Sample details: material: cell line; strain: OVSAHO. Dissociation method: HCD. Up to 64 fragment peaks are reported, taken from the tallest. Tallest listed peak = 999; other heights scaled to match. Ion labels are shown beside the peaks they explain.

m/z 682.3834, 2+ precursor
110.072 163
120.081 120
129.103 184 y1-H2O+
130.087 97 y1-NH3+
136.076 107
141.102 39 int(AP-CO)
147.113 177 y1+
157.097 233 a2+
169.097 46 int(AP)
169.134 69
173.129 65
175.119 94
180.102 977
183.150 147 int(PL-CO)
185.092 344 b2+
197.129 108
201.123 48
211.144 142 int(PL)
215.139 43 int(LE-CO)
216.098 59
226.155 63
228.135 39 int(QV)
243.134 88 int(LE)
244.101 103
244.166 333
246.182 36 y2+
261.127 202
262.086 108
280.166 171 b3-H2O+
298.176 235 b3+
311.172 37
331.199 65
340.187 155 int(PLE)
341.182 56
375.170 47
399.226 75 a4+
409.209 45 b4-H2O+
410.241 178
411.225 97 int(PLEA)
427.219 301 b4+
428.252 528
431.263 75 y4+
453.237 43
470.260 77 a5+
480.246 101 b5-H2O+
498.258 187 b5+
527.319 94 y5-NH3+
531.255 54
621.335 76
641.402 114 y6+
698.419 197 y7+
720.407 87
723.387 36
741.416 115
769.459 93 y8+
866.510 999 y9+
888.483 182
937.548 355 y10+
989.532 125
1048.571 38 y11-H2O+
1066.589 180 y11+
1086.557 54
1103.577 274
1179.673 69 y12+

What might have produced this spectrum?
SPLEAPAGPLGQVK
ID confidence: firm, 99%